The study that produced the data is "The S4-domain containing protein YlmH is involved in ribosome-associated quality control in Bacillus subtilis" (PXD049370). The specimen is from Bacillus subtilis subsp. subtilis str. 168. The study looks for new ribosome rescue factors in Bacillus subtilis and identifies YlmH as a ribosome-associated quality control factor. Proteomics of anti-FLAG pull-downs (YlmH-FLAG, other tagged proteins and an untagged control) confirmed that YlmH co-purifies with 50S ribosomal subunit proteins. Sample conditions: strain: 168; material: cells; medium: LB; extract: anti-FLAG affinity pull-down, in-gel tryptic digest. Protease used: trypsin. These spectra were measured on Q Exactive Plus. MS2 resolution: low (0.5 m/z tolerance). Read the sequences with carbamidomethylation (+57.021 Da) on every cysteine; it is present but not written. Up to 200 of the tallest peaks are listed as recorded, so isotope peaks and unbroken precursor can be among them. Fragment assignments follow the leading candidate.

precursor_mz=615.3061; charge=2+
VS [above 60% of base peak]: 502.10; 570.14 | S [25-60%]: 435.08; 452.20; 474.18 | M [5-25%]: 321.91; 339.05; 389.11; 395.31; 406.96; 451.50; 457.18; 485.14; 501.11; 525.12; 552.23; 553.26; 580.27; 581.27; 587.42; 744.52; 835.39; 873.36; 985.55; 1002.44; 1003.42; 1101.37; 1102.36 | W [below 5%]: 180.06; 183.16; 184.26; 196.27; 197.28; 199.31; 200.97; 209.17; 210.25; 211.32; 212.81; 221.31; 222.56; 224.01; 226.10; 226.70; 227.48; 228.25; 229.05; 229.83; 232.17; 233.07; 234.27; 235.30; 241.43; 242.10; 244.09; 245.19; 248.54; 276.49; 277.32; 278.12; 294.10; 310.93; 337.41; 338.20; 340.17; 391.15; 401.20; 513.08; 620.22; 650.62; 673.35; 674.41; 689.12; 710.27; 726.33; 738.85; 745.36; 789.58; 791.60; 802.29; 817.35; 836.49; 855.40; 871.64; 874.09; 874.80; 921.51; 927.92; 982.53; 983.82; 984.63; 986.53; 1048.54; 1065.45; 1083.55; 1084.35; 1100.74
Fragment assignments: 395.31 [y3]; 673.35 [y5]; 744.52 [y6]; 873.36 [y7]; 1002.44 [y8]; 502.10 [y8++]; 1101.37 [y9]; 835.39 [b7]; 985.55 [y8-NH3]; 1084.35 [y9-NH3]; 339.05 [b3-H2O]; 674.41 [y5 M+1]; 745.36 [y6 M+1]; 836.49 [b7 M+1]; 986.53 [y8-NH3 M+1]; 1003.42 [y8 M+1]; 1102.36 [y9 M+1]
Proposed peptide: KVEEAYN(+0.98)FTK (prob. 0.95)
Modifications: deamidation on N7 | Elemental formula: C56H84N12O19 | Monoisotopic mass: 1228.5976 Da | Mass error: +0.1 ppm | Share of listed intensity explained: 33% | Bond coverage: 6 of 9 | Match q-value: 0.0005 | Protein match: Small ribosomal subunit protein uS2 (rpsB, P21464) | Location: 49-58 | Order not shown by the fragments: Y6-N7, F8-K10